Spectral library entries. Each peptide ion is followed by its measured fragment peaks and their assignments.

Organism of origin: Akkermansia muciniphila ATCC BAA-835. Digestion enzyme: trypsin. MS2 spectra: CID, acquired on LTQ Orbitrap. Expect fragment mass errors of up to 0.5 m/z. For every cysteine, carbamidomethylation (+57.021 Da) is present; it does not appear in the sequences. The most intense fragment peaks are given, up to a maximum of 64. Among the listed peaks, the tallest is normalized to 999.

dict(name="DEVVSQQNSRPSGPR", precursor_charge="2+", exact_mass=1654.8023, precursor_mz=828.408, peakList={244.99: (25, "b2+"), 343.97: (32, "b3+"), 442.33: 10, 443.01: 14, 495.72: 11, 513.36: (120, "y5+"), 514.28: (14, "y5+ isotope"), 564.08: 12, 586.57: 13, 607.33: 18, 648.30: 17, 652.29: 15, 656.76: 13, 697.48: 13, 698.25: 34, 706.41: (156, "y13++"), 707.04: 110, 739.50: 14, 740.42: 14, 753.07: 19, 754.01: 14, 756.25: (32, "y7+"), 762.21: (164, "y14-H2O++ or y14-NH3++"), 763.08: 19, 771.18: (999, "y14++"), 772.19: 13, 775.93: 11, 788.60: 12, 789.46: 14, 793.32: 11, 797.27: 18, 798.27: 24, 805.69: 12, 806.68: 11, 807.61: 25, 810.70: 101, 811.57: 48, 813.63: 61, 819.38: (128, "p-H2O++"), 820.09: 327, 853.47: 43, 854.45: 12, 964.56: 13, 981.36: (38, "y9-NH3+"), 982.60: 19, 1109.46: (33, "y10-NH3+"), 1110.40: (11, "y10-NH3+ isotope"), 1143.41: (130, "b10+"), 1144.51: (30, "b10+ isotope"), 1153.76: 25, 1161.39: 17, 1179.51: 17, 1180.54: 11, 1195.86: 16, 1196.56: (95, "y11-NH3+"), 1197.50: (42, "y11-NH3+ isotope"), 1295.58: (23, "y12-NH3+"), 1296.60: (24, "y12-NH3+ isotope"), 1327.58: 15, 1384.47: 14, 1481.58: (15, "b14+"), 1482.73: (11, "b14+ isotope"), 1499.62: 33})
Conf.: 99%

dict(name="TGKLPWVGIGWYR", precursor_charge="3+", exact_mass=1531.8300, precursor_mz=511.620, peakList={200.90: (71, "b4++"), 211.08: 162, 308.72: 142, 320.00: 108, 322.42: 77, 341.82: 179, 347.70: (75, "y5++"), 355.41: 120, 365.09: 70, 375.99: 161, 377.45: 302, 378.09: 186, 378.94: 80, 384.86: 99, 391.50: (834, "b7++"), 398.13: 98, 406.01: 139, 412.16: 196, 420.35: (152, "b8++"), 424.99: 114, 425.80: 84, 431.77: 80, 434.86: 151, 440.23: 137, 448.47: 142, 454.52: 119, 455.48: 77, 462.48: 334, 474.73: 186, 476.72: (996, "b9++"), 479.48: 120, 482.93: 540, 483.91: 103, 484.54: 69, 493.12: 711, 494.15: 233, 495.37: 99, 496.44: 165, 502.49: 283, 505.44: (121, "b10++"), 524.47: 175, 526.04: 88, 581.34: (665, "y4+"), 588.56: 136, 598.23: (164, "b11++"), 600.30: 149, 606.81: 69, 610.08: 155, 638.16: 136, 652.67: 128, 674.16: 208, 683.39: (171, "b6+"), 714.65: 73, 738.38: 96, 749.06: 80, 751.23: (417, "y6+"), 769.06: 100, 782.31: (205, "b7+"), 810.34: 999, 811.46: 273, 839.35: (378, "b8+"), 868.17: 112, 878.21: 72, 925.38: 82})
Conf.: 98%

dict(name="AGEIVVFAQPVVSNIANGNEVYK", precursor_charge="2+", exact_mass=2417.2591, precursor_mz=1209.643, peakList={569.12: (63, "b6+"), 666.30: 23, 674.14: 57, 688.35: (100, "a7+"), 709.29: (51, "y6+"), 715.77: 32, 765.22: 23, 767.11: 21, 783.33: 50, 786.59: 45, 787.31: (127, "b8+"), 793.02: 21, 816.22: (65, "y15++"), 823.14: (51, "y7+"), 824.00: (23, "y7+ isotope"), 865.89: 57, 894.35: (91, "y8+"), 895.60: 37, 897.18: (42, "b9-H2O+"), 898.29: 37, 915.07: (476, "b9+"), 916.17: (35, "b9+ isotope"), 974.86: (52, "y18++"), 1003.28: 21, 1007.49: (23, "y9+"), 1012.18: (21, "b10+"), 1033.39: 23, 1044.19: 38, 1045.61: 21, 1063.38: 38, 1111.50: (125, "b11+"), 1121.45: (102, "y10+"), 1122.29: (27, "y10+ isotope"), 1127.26: 23, 1136.55: 31, 1173.88: 27, 1191.34: (149, "y11-NH3+"), 1192.40: (187, "b12-H2O+"), 1279.35: 21, 1297.14: 71, 1307.44: (94, "y12+"), 1308.30: (46, "y12+ isotope"), 1486.52: (126, "y14-NH3+"), 1503.56: (999, "y14+"), 1504.50: (175, "y14+ isotope"), 1506.48: 21, 1524.33: 73, 1525.10: 30, 1595.30: 79, 1596.77: 23, 1613.86: 51, 1614.69: 41, 1630.88: 38, 1631.58: (261, "y15+"), 1670.03: 22, 1702.00: 54, 1702.70: (191, "y16+"), 1703.67: (44, "y16+ isotope"), 1709.27: 37, 1849.34: 121, 1850.00: (80, "y17+"), 1850.79: 41, 1880.41: 23, 1948.63: 79})
Conf.: 99%

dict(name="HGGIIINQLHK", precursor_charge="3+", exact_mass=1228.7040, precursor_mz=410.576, peakList={129.88: 34, 147.07: (44, "y1+"), 194.96: (21, "b2+"), 251.10: 26, 252.19: 21, 266.29: 29, 284.27: (31, "y2+"), 294.11: 38, 302.43: 29, 311.62: 55, 312.75: 18, 320.40: (126, "y5++"), 332.58: 19, 337.03: 17, 359.59: 17, 365.06: (298, "b4+"), 366.20: (46, "b4+ isotope"), 368.15: 33, 376.86: (137, "y6++"), 389.20: 19, 392.69: 181, 397.20: (65, "y3+"), 398.24: (18, "y3+ isotope"), 399.06: 39, 401.55: 58, 404.81: 26, 433.35: (36, "y7++"), 450.28: 24, 460.22: (29, "b5-H2O+"), 473.65: 19, 478.27: (999, "b5+"), 479.29: (126, "b5+ isotope"), 493.22: 18, 507.35: (33, "y4-H2O+"), 508.42: 19, 524.82: 18, 525.49: 73, 528.46: 82, 533.52: 31, 537.80: 18, 538.66: 28, 542.42: (298, "b10++"), 543.45: 21, 546.96: (214, "y10++"), 551.26: 55, 552.01: 40, 573.15: 18, 591.21: (169, "b6+"), 592.29: (61, "b6+ isotope"), 604.59: 31, 605.62: 20, 621.64: 71, 622.40: (166, "y5-NH3+"), 623.41: (43, "y5-NH3+ isotope"), 639.38: (445, "y5+"), 640.46: (84, "y5+ isotope"), 673.35: 23, 674.27: 25, 735.33: 38, 752.33: (80, "y6+"), 753.40: (36, "y6+ isotope"), 833.39: (40, "b8+"), 946.26: 78, 947.32: 30})
Conf.: 99%